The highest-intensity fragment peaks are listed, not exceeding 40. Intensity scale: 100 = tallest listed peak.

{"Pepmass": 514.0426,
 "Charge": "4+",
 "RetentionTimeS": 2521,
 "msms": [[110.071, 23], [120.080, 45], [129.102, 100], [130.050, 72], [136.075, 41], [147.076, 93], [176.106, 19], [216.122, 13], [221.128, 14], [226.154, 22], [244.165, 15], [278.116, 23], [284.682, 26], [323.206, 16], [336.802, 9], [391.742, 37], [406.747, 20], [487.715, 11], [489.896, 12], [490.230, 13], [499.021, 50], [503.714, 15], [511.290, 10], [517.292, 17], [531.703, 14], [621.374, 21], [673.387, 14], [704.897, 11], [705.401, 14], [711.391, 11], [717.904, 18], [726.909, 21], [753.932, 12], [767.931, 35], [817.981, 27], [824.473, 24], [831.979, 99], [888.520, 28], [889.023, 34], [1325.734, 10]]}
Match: KPPKPVSKMRMATPLLMQ, probability 0.90
Modifications: none
Molecular formula: C91H161N25O22S3
Bonds covered: 7 of 17
Observed mass: 2052.141 Da
Residues whose order the peaks leave open: K1-P2, K4-T13
What each peak is: y1-NH3+ (130.050); y1+ (147.076); b2+ (226.154); y2+ (278.116); b3+ (323.206); b14+++ (517.292); b13-H2O++ (717.904); b13++ (726.909); b15++ (831.979); b16++ (888.520); b16++ 13C (889.023)

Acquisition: Sampled organism(s): Homo sapiens. The sample: material: tumor tissue; clinical group: clear cell renal cell carcinoma; extract: HLA class II peptides (Tü39 and L243 immunoprecipitation). Note that the peptides were measured with no protease digestion. Run on LTQ Orbitrap, fragmented with HCD.